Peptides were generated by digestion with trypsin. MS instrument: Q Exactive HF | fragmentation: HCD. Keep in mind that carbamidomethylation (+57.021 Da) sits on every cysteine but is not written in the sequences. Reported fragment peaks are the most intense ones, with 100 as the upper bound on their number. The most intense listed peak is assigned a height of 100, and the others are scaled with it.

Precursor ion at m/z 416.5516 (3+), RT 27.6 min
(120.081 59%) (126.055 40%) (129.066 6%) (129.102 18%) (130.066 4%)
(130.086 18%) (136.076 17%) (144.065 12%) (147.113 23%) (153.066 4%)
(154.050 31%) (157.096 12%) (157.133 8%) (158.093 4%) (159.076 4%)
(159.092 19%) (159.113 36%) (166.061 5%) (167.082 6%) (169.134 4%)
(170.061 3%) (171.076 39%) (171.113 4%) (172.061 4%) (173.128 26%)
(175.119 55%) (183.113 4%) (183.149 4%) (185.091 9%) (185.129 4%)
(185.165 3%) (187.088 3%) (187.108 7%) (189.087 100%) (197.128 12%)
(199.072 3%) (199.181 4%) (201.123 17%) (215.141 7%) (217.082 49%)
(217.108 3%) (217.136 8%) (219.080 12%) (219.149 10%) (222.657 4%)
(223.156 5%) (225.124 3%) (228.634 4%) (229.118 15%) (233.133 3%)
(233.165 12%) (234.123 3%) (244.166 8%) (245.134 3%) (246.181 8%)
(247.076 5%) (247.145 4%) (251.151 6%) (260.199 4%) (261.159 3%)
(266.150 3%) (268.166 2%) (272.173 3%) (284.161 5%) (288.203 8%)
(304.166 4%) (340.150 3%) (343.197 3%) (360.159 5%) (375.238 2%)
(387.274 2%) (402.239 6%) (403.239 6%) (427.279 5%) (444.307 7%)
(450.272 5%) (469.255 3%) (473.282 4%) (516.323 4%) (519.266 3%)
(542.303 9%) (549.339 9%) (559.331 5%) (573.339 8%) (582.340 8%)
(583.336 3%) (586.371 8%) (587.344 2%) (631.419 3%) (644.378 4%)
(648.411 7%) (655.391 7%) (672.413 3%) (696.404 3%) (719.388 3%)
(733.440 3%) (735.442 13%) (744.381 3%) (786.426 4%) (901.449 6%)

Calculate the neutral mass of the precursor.
That works out to 1246.633 Da: (m/z − 1.00728) × 3.

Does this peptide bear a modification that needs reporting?
None.

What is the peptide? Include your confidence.
SEIDMLDIRR (prob. 99%)

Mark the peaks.
175.12: y1+, 444.31: y3+, 222.66: y3++, 559.33: y4+, 672.41: y5+, 402.24: y6++, 217.08: b2+, 158.09: y1-NH3+, 427.28: y3-NH3+, 542.30: y4-NH3+, 655.39: y5-NH3+, 786.43: y6-NH3+, 901.45: y7-NH3+, 199.07: b2-H2O+, 189.09: a2+, 360.16: internal IDM

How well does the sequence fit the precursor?
The calculated m/z comes out at 416.5519, for an error of -0.8 ppm.

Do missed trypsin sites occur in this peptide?
The peptide has 1, after R9.

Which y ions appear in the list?
y1, y3, y4, y5 and y6.

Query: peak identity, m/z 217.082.
The ion at m/z 217.082 is b2+, corresponding to the first 2 residues (SE), charge 1+.